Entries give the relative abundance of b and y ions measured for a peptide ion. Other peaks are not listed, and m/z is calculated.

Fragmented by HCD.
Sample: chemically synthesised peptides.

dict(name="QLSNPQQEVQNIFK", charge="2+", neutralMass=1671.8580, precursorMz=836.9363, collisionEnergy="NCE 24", ions={147.113: (10, "y1"), 242.150: (37, "b2"), 294.181: (36, "y2"), 329.182: (13, "b3"), 407.265: (9, "y3"), 443.225: (25, "b4"), 521.308: (20, "y4"), 540.278: (5, "b5"), 567.301: (1, "y9^2"), 615.828: (100, "y10^2"), 649.367: (25, "y5"), 668.336: (6, "b6"), 672.849: (17, "y11^2"), 716.365: (8, "y12^2"), 748.435: (21, "y6"), 772.907: (4, "y13^2"), 796.395: (4, "b7"), 877.478: (28, "y7"), 925.437: (3, "b8"), 1005.536: (26, "y8"), 1024.506: (4, "b9"), 1133.595: (8, "y9"), 1152.564: (3, "b10"), 1230.648: (99, "y10"), 1266.607: (2, "b11"), 1344.691: (17, "y11"), 1379.691: (3, "b12"), 1431.723: (36, "y12"), 1526.760: (1, "b13")})

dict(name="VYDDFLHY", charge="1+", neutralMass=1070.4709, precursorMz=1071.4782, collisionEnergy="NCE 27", ions={263.139: (3, "b2"), 319.140: (100, "y2"), 378.166: (2, "b3"), 432.224: (21, "y3"), 493.193: (7, "b4"), 579.293: (10, "y4"), 640.261: (15, "b5"), 694.320: (12, "y5"), 753.345: (16, "b6"), 809.346: (8, "y6"), 890.404: (50, "b7"), 972.410: (4, "y7")})

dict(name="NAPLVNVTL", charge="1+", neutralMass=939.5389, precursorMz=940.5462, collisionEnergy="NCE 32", ions={186.087: (31, "b2"), 233.150: (18, "y2"), 283.140: (100, "b3"), 396.224: (94, "b4"), 446.261: (8, "y4"), 495.293: (67, "b5"), 545.329: (6, "y5"), 609.336: (43, "b6"), 708.404: (65, "b7"), 755.466: (65, "y7"), 809.452: (6, "b8")})

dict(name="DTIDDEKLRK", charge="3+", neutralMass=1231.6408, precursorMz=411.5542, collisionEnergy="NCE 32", ions={147.113: (3, "y1"), 217.082: (17, "b2"), 272.700: (5, "y4^2"), 303.214: (9, "y2"), 330.166: (2, "b3"), 337.221: (25, "y5^2"), 394.735: (34, "y6^2"), 416.298: (28, "y3"), 445.193: (1, "b4"), 452.248: (100, "y7^2"), 508.790: (64, "y8^2"), 544.393: (19, "y4"), 559.314: (7, "y9^2"), 673.436: (15, "y5"), 788.462: (21, "y6"), 903.489: (38, "y7")})

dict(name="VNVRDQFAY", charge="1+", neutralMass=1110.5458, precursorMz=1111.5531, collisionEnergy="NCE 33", ions={182.081: (2, "y1"), 214.119: (41, "b2"), 313.187: (16, "b3"), 469.288: (41, "b4"), 528.245: (3, "y4"), 584.315: (100, "b5"), 712.374: (16, "b6"), 799.373: (11, "y6"), 859.442: (13, "b7"), 898.442: (14, "y7"), 930.479: (33, "b8"), 1012.485: (5, "y8")})

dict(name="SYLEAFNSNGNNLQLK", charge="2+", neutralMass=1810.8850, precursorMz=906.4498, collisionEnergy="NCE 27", ions={147.113: (32, "y1"), 251.103: (100, "b2"), 260.197: (52, "y2"), 364.187: (59, "b3"), 388.255: (25, "y3"), 493.229: (32, "b4"), 501.340: (12, "y4"), 564.266: (36, "b5"), 615.382: (16, "y5"), 711.335: (22, "b6"), 781.402: (15, "y14^2"), 786.447: (41, "y7"), 825.378: (9, "b7"), 900.490: (39, "y8"), 987.522: (67, "y9"), 1101.565: (96, "y10"), 1248.633: (95, "y11"), 1319.670: (76, "y12"), 1448.713: (27, "y13")})

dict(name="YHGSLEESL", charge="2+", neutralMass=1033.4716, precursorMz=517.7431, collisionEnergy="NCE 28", ions={110.071: (3, "imm H"), 132.102: (65, "y1"), 219.134: (91, "y2"), 301.130: (28, "b2"), 344.158: (5, "b6^2"), 348.177: (3, "y3"), 358.151: (6, "b3"), 408.680: (7, "b7^2"), 445.183: (10, "b4"), 452.196: (6, "b8^2"), 558.267: (25, "b5"), 687.310: (61, "b6"), 816.352: (100, "b7"), 903.384: (51, "b8")})

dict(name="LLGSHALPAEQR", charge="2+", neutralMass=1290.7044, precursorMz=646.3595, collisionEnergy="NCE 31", ions={175.119: (8, "y1"), 227.175: (8, "b2"), 284.197: (4, "b3"), 303.178: (26, "y2"), 371.229: (2, "b4"), 432.220: (2, "y3"), 461.249: (32, "y8^2"), 503.257: (3, "y4"), 504.765: (8, "y9^2"), 508.288: (10, "b5"), 533.275: (28, "y10^2"), 579.325: (31, "b6"), 589.817: (23, "y11^2"), 600.310: (100, "y5"), 692.409: (21, "b7"), 713.394: (46, "y6"), 784.431: (61, "y7"), 860.499: (2, "b9"), 921.490: (16, "y8"), 989.541: (4, "b10"), 1008.522: (4, "y9"), 1065.544: (22, "y10"), 1178.628: (1, "y11")})

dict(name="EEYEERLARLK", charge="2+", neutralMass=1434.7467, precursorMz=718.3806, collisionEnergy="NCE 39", ions={147.113: (54, "y1"), 259.092: (100, "b2"), 260.197: (27, "y2"), 378.764: (29, "y6^2"), 416.298: (8, "y3"), 422.156: (24, "b3"), 443.285: (49, "y7^2"), 487.335: (27, "y4"), 588.786: (68, "b9^2"), 589.338: (27, "y9^2"), 600.419: (38, "y5"), 645.328: (46, "b10^2"), 653.859: (14, "y10^2"), 836.342: (17, "b6"), 949.426: (5, "b7"), 1020.463: (16, "b8"), 1289.648: (5, "b10")})

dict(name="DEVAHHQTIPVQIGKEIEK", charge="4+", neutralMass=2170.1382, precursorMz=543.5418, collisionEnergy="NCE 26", ions={147.113: (16, "y1"), 245.077: (41, "b2"), 344.145: (4, "b3"), 352.203: (2, "y6^2"), 389.239: (2, "y3"), 408.745: (3, "y7^2"), 409.183: (9, "b7^2"), 459.707: (12, "b8^2"), 516.249: (28, "b9^2"), 540.642: (9, "y14^3"), 564.775: (7, "b10^2"), 570.835: (59, "y10^2"), 586.328: (18, "y15^3"), 610.007: (54, "y16^3"), 614.309: (15, "b11^2"), 627.377: (6, "y11^2"), 643.030: (100, "y17^3"), 646.377: (3, "y5"), 677.901: (4, "y12^2"), 678.339: (7, "b12^2"), 689.300: (2, "b6"), 703.398: (17, "y6"), 810.459: (9, "y14^2"), 944.541: (4, "y8")})

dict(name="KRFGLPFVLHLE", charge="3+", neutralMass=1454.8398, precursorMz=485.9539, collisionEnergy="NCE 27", ions={148.060: (7, "y1"), 261.145: (14, "y2"), 285.203: (1, "b2"), 301.692: (26, "b5^2"), 305.682: (3, "y5^2"), 350.219: (36, "b6^2"), 398.203: (14, "y3"), 423.753: (20, "b7^2"), 427.742: (100, "y7^2"), 473.287: (9, "b8^2"), 489.293: (4, "b4"), 511.287: (15, "y4"), 529.829: (6, "b9^2"), 598.359: (23, "b10^2"), 602.377: (47, "b5"), 610.356: (24, "y5"), 654.901: (3, "b11^2"), 757.424: (16, "y6"), 846.498: (2, "b7"), 854.477: (10, "y7"), 1058.651: (2, "b9")})